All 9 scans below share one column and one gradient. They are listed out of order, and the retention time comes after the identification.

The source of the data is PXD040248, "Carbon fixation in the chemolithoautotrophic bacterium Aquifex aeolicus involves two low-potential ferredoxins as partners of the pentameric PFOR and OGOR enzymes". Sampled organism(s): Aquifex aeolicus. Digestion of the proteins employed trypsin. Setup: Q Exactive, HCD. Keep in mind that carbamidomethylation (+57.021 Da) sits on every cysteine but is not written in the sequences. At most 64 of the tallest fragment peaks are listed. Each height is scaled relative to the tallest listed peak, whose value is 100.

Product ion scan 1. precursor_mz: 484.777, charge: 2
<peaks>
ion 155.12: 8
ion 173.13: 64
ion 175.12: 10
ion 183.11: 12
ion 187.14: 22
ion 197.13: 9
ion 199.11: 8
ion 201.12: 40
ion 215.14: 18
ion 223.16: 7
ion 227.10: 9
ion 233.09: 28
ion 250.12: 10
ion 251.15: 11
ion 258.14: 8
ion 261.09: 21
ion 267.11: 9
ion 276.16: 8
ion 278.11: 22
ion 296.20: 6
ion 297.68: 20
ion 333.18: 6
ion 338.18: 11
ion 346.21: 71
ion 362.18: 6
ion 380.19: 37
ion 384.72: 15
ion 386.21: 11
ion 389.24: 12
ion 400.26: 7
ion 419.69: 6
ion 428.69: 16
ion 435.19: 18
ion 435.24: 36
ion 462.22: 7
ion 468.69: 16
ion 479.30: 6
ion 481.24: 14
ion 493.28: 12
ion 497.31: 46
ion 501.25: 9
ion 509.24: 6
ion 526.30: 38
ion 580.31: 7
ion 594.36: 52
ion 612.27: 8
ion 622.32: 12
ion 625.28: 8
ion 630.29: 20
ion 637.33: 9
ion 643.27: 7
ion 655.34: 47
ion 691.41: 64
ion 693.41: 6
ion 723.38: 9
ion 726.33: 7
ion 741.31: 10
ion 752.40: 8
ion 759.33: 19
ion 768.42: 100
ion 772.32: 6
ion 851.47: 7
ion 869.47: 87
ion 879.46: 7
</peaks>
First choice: VTLEHIEK
Match probability: 90%
Fragment assignments: y2 (276.16) | y3 (389.24) | y4 (526.30) | y5 (655.34) | y6 (768.42) | y6 2+ (384.72) | y7 (869.47) | y7 2+ (435.24) | b2 (201.12) | b5 (580.31) | y2-H2O (258.14) | y5-H2O (637.33) | y7-H2O (851.47) | b2-H2O (183.11) | b3-H2O (296.20) | a2 (173.13) | internal LEH-H2O (362.18) | internal LEH (380.19) | internal TLEH (481.24) | internal LEHI (493.28) | internal EHIE (509.24)
Retention time: 39.2 min

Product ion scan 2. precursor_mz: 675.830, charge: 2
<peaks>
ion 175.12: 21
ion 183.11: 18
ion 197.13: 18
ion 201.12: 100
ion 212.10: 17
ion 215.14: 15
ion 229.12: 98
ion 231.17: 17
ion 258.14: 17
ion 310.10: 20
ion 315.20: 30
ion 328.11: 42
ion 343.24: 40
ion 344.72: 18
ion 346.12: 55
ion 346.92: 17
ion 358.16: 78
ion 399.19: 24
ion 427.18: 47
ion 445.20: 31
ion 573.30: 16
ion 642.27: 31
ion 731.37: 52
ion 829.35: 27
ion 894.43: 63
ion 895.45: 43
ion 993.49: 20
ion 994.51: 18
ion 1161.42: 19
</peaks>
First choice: DLEVYSAGSNPAK
Match probability: 99%
Fragment assignments: y3 (315.20) | y6 (573.30) | y8 (731.37) | y9 (894.43) | b2 (229.12) | b3 (358.16) | a2 (201.12) | internal NP (212.10)
Retention time: 72.9 min

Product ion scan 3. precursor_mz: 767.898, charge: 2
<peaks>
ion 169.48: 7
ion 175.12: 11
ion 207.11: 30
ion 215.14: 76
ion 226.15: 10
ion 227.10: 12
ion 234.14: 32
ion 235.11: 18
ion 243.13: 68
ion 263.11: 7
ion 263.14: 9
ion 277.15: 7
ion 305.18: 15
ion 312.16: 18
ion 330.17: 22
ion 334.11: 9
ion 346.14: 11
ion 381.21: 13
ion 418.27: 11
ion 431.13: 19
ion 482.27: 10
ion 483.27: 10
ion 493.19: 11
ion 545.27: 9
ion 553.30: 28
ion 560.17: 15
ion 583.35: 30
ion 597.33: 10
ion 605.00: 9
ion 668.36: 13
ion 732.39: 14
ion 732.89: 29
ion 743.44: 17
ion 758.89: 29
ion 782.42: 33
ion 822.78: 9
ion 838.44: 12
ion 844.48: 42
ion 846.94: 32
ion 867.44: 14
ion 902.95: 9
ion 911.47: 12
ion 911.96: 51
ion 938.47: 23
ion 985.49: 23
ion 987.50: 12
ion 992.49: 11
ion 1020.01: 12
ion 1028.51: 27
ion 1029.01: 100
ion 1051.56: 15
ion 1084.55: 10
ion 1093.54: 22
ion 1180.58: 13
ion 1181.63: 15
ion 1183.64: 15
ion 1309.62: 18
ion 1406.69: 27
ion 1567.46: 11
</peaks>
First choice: KPEELATPEAFFR
Match probability: 99%
Fragment assignments: y1 (175.12) | y7 (867.44) | y8 (938.47) | y9 (1051.56) | y10 (1180.58) | y11 (1309.62) | y12 (1406.69) | b2 (226.15) | b5 (597.33) | b6 (668.36) | precursor-H2O 2+ (758.89)
Retention time: 105.3 min

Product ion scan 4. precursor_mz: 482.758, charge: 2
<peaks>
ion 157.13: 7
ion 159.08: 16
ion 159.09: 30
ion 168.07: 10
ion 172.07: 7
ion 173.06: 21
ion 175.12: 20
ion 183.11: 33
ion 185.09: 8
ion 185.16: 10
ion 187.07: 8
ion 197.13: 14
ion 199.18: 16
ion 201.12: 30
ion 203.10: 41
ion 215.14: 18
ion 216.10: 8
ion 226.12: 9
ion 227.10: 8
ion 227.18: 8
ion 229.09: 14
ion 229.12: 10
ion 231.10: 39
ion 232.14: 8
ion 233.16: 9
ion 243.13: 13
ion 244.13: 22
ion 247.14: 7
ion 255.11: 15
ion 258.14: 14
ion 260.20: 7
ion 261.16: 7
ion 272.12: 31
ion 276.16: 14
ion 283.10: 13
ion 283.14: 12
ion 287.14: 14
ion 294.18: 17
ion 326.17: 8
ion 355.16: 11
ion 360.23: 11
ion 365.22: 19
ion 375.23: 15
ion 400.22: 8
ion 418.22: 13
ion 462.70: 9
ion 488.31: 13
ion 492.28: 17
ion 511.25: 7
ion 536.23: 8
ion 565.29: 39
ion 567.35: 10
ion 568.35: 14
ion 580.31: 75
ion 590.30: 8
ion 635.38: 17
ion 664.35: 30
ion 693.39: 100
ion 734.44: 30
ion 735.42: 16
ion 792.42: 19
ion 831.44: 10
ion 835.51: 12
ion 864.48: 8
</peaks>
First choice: DGVISQAFK
Match probability: 99%
Fragment assignments: y2 (294.18) | y3 (365.22) | y4 2+ (247.14) | y5 (580.31) | y6 (693.39) | b2 (173.06) | b3 (272.12) | a3 (244.13) | internal SQA (287.14) | internal ISQA (400.22)
Retention time: 78.6 min

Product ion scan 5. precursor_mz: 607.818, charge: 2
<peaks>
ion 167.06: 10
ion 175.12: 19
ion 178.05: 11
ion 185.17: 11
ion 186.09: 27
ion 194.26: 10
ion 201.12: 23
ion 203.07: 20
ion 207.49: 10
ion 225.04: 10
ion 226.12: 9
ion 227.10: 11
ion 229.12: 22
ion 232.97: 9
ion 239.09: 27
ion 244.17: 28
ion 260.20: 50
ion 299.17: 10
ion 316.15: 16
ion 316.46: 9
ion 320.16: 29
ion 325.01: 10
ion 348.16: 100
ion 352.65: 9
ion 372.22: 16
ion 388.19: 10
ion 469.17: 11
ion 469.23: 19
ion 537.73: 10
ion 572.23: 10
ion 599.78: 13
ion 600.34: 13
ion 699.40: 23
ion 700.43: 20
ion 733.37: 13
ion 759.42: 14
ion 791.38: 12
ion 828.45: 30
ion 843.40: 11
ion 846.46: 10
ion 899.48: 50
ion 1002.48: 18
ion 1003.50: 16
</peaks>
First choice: SDIAEVEVQPK
Match probability: 99%
Fragment assignments: y2 (244.17) | y3 (372.22) | y5 (600.34) | y6 (699.40) | y7 (828.45) | y8 (899.48) | b2 (203.07) | b3 (316.15) | b8 (843.40)
Retention time: 65.9 min

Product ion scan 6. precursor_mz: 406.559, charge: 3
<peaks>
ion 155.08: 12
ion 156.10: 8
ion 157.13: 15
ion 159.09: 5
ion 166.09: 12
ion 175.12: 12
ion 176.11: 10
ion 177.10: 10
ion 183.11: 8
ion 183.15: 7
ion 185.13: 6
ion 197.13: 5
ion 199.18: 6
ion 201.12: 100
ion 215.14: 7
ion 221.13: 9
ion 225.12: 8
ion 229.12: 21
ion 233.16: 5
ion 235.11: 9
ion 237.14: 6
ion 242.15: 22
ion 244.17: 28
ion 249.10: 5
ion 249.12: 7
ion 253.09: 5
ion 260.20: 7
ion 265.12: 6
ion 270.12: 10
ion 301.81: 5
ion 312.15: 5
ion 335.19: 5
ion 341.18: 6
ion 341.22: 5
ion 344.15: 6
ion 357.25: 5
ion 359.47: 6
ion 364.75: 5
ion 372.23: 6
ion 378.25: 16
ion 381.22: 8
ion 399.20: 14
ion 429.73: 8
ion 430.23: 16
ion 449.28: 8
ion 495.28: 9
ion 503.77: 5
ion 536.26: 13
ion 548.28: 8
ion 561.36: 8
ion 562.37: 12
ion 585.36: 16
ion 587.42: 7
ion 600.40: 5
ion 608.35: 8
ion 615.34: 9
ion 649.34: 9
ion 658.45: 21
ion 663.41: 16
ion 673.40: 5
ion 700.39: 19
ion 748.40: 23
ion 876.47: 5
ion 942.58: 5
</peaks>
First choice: DILQVLHHDK
Match probability: 99%
Fragment assignments: y3 (399.20) | y4 (536.26) | y5 (649.34) | y6 (748.40) | y7 (876.47) | y8 2+ (495.28) | b2 (229.12) | y7-H2O 2+ (429.73) | y7-NH3 2+ (430.23) | a2 (201.12) | internal LQV (341.22)
Retention time: 77.5 min

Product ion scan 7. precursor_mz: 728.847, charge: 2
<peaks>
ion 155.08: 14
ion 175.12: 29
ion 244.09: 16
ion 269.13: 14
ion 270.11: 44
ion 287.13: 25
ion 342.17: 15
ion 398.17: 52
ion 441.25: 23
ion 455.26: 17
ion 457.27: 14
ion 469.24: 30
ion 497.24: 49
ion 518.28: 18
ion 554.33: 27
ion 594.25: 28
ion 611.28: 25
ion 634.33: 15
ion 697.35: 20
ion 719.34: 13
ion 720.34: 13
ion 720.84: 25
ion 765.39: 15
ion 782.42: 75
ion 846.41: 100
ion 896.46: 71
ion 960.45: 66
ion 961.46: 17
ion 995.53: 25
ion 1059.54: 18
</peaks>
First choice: PGDQVNPDQAIM[Oxidation]R
Match probability: 99%
Fragment assignments: y1 (175.12) | y5 (634.33) | y7 (846.41) | y8 (960.45) | y9 (1059.54) | b2 (155.08) | b3 (270.11) | b4 (398.17) | b5 (497.24) | b6 (611.28) | y7-CH4SO (782.42) | y8-CH4SO (896.46) | y9-CH4SO (995.53) | b6-NH3 (594.25) | a5 (469.24) | precursor-NH3 2+ (720.34) | internal DQ (244.09)
Retention time: 73.4 min

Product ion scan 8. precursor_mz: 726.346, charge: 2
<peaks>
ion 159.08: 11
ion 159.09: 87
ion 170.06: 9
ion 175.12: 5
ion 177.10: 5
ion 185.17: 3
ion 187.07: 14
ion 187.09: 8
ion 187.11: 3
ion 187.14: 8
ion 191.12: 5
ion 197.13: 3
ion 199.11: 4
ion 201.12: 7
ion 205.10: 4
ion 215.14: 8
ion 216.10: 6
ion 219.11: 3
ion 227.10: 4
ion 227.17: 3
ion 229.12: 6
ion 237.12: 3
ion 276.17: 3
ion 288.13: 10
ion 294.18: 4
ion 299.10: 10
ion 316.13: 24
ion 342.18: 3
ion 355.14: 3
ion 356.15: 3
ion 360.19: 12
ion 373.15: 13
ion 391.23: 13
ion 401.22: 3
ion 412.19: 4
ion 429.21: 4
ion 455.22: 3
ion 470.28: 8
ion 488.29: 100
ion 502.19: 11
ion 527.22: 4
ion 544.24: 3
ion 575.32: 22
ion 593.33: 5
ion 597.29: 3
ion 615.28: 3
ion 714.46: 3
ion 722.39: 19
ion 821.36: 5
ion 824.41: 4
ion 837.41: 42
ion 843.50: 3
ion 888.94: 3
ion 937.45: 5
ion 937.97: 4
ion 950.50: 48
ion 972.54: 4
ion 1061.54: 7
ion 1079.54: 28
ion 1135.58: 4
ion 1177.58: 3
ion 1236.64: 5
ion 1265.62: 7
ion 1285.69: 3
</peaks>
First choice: GEWELDFSPPFK
Match probability: 99%
Fragment assignments: y2 (294.18) | y3 (391.23) | y4 (488.29) | y5 (575.32) | y6 (722.39) | y7 (837.41) | y8 (950.50) | y9 (1079.54) | y10 (1265.62) | b2 (187.07) | b3 (373.15) | b4 (502.19) | b5 (615.28) | y2-H2O (276.17) | y4-H2O (470.28) | y9-H2O (1061.54) | b3-H2O (355.14) | a2 (159.08) | internal LD-CO (201.12) | internal LD (229.12) | internal EW-CO (288.13) | internal EW (316.13) | internal PPF (342.18) | internal WEL (429.21) | imm. W (159.09)
Retention time: 135.9 min

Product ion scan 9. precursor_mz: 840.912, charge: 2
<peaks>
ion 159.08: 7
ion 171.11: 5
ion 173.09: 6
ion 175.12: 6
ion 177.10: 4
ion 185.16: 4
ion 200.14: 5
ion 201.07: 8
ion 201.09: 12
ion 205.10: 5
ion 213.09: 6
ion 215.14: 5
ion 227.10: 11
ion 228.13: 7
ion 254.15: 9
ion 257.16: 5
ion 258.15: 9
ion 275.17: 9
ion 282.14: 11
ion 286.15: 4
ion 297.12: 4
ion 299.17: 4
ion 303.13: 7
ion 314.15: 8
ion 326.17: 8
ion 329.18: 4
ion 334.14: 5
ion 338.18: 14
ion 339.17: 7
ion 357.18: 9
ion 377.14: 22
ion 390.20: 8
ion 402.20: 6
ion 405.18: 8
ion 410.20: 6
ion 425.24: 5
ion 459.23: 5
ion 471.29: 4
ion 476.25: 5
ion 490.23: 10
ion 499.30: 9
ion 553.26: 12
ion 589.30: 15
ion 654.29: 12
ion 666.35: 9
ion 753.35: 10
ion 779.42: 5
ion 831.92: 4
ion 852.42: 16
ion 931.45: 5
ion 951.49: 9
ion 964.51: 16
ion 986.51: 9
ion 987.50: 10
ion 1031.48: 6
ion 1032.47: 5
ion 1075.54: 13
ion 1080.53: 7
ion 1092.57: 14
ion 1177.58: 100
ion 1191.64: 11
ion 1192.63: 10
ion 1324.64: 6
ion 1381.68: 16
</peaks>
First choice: EAVGFPEVVVSNDYR
Match probability: 99%
Fragment assignments: y1 (175.12) | y2 (338.18) | y5 (654.29) | y6 (753.35) | y7 (852.42) | y8 (951.49) | y8 2+ (476.25) | y9 (1080.53) | y10 (1177.58) | y10 2+ (589.30) | y11 (1324.64) | y12 (1381.68) | b2 (201.09) | b4 (357.18) | b3-H2O (282.14) | b4-H2O (339.17) | a2 (173.09) | a4 (329.18) | internal AV (171.11) | internal GF-CO (177.10) | internal GF (205.10) | internal PE (227.10) | internal AVG (228.13) | internal PEV (326.17) | internal PEVV (425.24)
Retention time: 124.5 min